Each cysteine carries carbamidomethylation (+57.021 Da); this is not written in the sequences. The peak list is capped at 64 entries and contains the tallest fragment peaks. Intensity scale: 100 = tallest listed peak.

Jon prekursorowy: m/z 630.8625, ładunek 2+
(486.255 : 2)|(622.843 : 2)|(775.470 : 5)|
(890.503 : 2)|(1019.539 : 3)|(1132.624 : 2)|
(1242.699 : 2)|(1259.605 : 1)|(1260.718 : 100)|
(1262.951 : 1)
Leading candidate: KLEDGPK[+86.0368]FLK (confidence 35%); alternatively another sequence or form (confidence 65%)
Measured neutral mass: 1259.710 Da
Fragment annotation:
(486.255 : 2) [b4]|(622.843 : 2) [unknown]|(775.470 : 5) [y6]|
(890.503 : 2) [y7]|(1019.539 : 3) [y8]|(1132.624 : 2) [y9]|
(1242.699 : 2) [unknown]|(1259.605 : 1) [unknown]|(1260.718 : 100) [p]|
(1262.951 : 1) [unknown]

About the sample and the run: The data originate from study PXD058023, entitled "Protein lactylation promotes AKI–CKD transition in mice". The sample under study is from Mus musculus. Sample conditions: material: kidney. Protease for the digest: trypsin. The spectra were recorded on timsTOF Pro. Processing: isotope clusters collapsed and converted to charge 1; other peaks left as measured.